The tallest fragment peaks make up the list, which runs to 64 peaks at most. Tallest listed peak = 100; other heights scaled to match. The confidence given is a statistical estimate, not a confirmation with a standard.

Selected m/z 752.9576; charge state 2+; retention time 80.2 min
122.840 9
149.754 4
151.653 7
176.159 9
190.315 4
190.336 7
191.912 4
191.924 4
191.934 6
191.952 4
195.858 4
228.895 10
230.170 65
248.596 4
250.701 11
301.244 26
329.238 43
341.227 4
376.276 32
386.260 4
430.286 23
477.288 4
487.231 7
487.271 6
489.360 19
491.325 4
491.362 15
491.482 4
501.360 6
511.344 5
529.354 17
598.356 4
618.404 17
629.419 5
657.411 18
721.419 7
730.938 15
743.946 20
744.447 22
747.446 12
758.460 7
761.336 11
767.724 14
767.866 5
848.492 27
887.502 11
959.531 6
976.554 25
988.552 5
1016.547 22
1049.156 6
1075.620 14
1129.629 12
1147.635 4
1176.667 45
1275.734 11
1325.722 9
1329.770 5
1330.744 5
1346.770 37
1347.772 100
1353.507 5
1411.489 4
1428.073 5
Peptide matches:
- [+229.1629]-VTVQTEELK[+229.1629]	99%
PTMs: a TMT 6/10/11-plex tag on the N-terminus and a TMT 6/10/11-plex tag on K9
Elemental formula: C61[13C]8H119N13[15N]2O21
From protein: Serine--tRNA ligase (serS, A0AAP7KL30)
Residues: 41-49
Organism: Lacticaseibacillus rhamnosus
Observed mass: 1503.901 Da
Fragment assignments:
m/z 230.170: intact tag
m/z 301.244: a1
m/z 329.238: b1
m/z 376.276: y1
m/z 430.286: b2
m/z 489.360: y2
m/z 501.360: a3
m/z 511.344: b3-H2O
m/z 529.354: b3
m/z 618.404: y3
m/z 629.419: a4
m/z 657.411: b4
m/z 743.946: parent-H2O(2+)
m/z 744.447: parent-H2O(2+) M+1
m/z 747.446: y4
m/z 758.460: b5
m/z 848.492: y5
m/z 887.502: b6
m/z 959.531: y6-NH3
m/z 976.554: y6
m/z 988.552: a7
m/z 1016.547: b7
m/z 1075.620: y7
m/z 1129.629: b8
m/z 1176.667: y8

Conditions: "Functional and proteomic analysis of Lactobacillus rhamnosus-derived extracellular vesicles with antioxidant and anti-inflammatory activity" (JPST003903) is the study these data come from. The sample was prepared from Lacticaseibacillus rhamnosus. The sample: strain: BS-Pro-8 (KCTC 15876BP); material: bacterial vesicles (extracellular vesicles and cell-derived vesicles, pooled); method: TMT 6-plex, nano-LC C18, Orbitrap Exploris 480; tmt channels: extracellular vesicles and cell-derived vesicles. The digestion used trypsin. Note that fragmentation was by HCD.